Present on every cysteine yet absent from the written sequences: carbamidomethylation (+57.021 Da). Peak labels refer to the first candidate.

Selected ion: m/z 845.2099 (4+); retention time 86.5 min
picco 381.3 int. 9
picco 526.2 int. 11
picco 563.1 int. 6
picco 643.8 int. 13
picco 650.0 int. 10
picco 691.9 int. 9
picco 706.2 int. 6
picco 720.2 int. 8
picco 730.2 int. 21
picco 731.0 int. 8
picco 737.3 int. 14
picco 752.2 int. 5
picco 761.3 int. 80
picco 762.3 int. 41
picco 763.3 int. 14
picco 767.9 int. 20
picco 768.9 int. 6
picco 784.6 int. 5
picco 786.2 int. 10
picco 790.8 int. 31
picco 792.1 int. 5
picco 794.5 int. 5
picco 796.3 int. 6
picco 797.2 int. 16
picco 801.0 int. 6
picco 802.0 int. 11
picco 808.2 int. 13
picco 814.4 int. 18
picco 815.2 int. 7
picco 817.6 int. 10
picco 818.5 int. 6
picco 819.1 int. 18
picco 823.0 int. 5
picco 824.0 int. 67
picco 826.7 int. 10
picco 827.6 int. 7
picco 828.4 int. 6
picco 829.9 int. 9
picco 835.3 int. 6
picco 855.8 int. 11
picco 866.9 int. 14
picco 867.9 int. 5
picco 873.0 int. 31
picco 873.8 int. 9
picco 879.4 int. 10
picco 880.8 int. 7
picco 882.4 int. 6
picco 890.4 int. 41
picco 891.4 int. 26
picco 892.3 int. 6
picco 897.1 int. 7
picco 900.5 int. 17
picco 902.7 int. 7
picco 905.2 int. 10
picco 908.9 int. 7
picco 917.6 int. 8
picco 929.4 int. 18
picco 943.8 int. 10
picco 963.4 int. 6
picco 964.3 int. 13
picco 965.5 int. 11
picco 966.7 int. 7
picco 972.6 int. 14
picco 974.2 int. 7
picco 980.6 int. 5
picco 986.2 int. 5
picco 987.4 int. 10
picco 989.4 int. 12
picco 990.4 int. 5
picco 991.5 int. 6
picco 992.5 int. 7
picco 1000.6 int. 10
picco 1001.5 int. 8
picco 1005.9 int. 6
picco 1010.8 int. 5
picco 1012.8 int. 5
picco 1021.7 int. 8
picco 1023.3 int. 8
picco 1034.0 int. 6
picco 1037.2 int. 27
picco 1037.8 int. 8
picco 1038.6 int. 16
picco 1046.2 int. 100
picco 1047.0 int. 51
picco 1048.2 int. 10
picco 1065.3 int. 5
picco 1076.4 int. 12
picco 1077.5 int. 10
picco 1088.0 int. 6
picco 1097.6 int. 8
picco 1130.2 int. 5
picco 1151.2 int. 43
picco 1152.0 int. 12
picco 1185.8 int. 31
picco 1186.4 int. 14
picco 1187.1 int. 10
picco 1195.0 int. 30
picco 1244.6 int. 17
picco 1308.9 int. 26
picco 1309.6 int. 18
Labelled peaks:
1046.2: b18++
761.3: y7
1151.2: b20++
890.4: y8
762.3: y7 iso1
1185.8: b21-H2O++
1195.0: b21++
1037.2: b18-H2O++
891.4: y8 iso1
1308.9: b23++
730.2: b19+++
767.9: b20+++
1244.6: b22++
972.6: b17++
643.8: y12++
1076.4: y10
989.4: y9
817.6: y15++
1077.5: y10 iso1
381.3: y7++
829.9: b22+++
1023.3: b28+++
990.4: y9 iso1
Top candidate: IFQWQNIHLAGGLHQLSFPLSVEPALGIYK selected as M+1
Confidence: 40%
Next best: IFQWQN(+0.98)IHLAGGLHQLSFPLSVEPALGIYK, probability 20%; IFQWQ(+0.98)NIHLAGGLHQLSFPLSVEPALGIYK, probability 10%; IFQ(+0.98)WQNIHLAGGLHQLSFPLSVEPALGIYK, probability 10%

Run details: Cleavage enzyme: trypsin. Fragmentation used: CID. MS2 resolution: low (0.5 m/z tolerance).